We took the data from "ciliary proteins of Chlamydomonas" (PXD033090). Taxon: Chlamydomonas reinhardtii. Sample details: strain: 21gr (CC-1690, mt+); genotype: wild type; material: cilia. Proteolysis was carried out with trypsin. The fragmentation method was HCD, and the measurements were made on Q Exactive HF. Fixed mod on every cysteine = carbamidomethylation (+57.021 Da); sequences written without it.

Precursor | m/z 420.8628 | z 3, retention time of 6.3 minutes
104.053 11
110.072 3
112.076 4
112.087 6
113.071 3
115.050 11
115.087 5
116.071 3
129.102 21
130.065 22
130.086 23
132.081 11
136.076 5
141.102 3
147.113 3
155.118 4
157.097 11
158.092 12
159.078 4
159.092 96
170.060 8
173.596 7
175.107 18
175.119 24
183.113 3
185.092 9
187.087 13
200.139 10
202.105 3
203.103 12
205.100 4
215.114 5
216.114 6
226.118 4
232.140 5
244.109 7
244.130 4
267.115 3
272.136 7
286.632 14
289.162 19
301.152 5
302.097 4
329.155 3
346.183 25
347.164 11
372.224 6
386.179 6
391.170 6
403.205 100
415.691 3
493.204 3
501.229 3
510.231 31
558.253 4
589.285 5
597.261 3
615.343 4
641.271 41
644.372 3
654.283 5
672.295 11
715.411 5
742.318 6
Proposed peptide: KDEGAGGGWGGGGR
Probability correct: 99%
Formula: C51H77N19O19
Mass error: +1.8 ppm
Intensity explained: 56%
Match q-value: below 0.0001
Source protein: adenylate kinase (CHLRE_06g249900v5, A8HYW3)
Location: 636-649
Residues whose order the peaks leave open: K1-D2, G4-A5
Labelled peaks:
R-NH3 immonium 112.087
int GG 115.050
y_1-NH3 158.092
W immonium 159.092
y_4++ 173.596
y_1 175.119
b_3++ 187.087
y_5++ 202.105
y_2-NH3 215.114
int GW-CO 216.114
b_2-H2O 226.118
y_2 232.140
int GW 244.109
b_2 244.130
y_3-NH3 272.136
y_6-NH3++ 286.632
y_3 289.162
int DEG 302.097
y_4-NH3 329.155
y_4 346.183
y_5-NH3 386.179
y_5 403.205
b_5 501.229
b_6 558.253
y_6 589.285
b_7-H2O 597.261
b_8-H2O 654.283
b_8 672.295